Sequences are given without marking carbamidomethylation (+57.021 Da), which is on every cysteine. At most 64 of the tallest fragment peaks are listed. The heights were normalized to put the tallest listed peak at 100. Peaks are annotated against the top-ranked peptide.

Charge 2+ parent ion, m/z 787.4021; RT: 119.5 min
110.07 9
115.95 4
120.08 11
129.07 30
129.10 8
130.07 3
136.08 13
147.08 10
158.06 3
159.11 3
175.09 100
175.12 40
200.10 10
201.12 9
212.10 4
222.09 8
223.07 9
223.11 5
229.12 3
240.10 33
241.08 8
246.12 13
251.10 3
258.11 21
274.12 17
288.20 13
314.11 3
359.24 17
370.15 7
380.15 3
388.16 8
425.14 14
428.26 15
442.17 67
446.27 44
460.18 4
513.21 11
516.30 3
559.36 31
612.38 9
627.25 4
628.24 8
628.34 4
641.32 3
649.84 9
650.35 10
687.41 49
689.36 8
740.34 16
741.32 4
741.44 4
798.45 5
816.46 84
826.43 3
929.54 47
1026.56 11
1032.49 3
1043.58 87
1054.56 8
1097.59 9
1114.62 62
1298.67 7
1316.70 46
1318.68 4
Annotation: 175.12 (y1 +R), 288.20 (y2 +I), 359.24 (y3 +A), 446.27 (y4 +S), 559.36 (y5 +L), 687.41 (y6 +Q), 816.46 (y7 +E), 929.54 (y8 +L), 1043.58 (y9 +N), 1114.62 (y10 +A), 1316.70 (y11 +W[Oxidation]), 258.11 (b2 +EQ), 460.18 (b3 +W[Oxidation]), 428.26 (y4-H2O), 798.45 (y7-H2O), 1026.56 (y9-NH3), 1097.59 (y10-NH3), 649.84 (y11-H2O++), 240.10 (b2-H2O), 241.08 (b2-NH3), 442.17 (b3-H2O), 513.21 (b4-H2O), 627.25 (b5-H2O), 628.24 (b5-NH3), 740.34 (b6-H2O), 741.32 (b6-NH3), 201.12 (int LS), 246.12 (int W[Oxidation]A-CO), 274.12 (int W[Oxidation]A), 388.16 (int W[Oxidation]AN), 650.35 (y11-H2O++ iso1)
Suggested sequence: EQW[Oxidation]ANLEQLSAIR
Posterior probability: 0.90
Next best: -
Chemical formula: C68H108N20O23; Calculated monoisotopic mass: 1572.7896 Da; Intensity explained: 71%; Bond coverage: 11 of 12; Protein: Spectrin beta chain, non-erythrocytic 1 (Sptbn1, Q62261); Location: 724-736; Organism: Mus musculus; Measured neutral mass: 1572.790 Da; Order taken from the database: E1-Q2

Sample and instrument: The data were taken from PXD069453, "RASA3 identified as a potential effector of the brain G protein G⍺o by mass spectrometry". The sample was obtained from Mus musculus. Whole brain lysate pretreated with GDP or GTPγS; anti-Gαo or control IgG crosslinked-bead IP; short SDS-PAGE gel plug, in-gel trypsin digestion; nanoACQUITY UPLC C18, Q Exactive Plus DDA HCD. Recorded for this sample: material: whole brain lysate immunoprecipitate; treatment: control IgG IP; extract: gel plug in-gel tryptic digest. Protease used: trypsin. Spectra from Q Exactive Plus, fragmentation method HCD.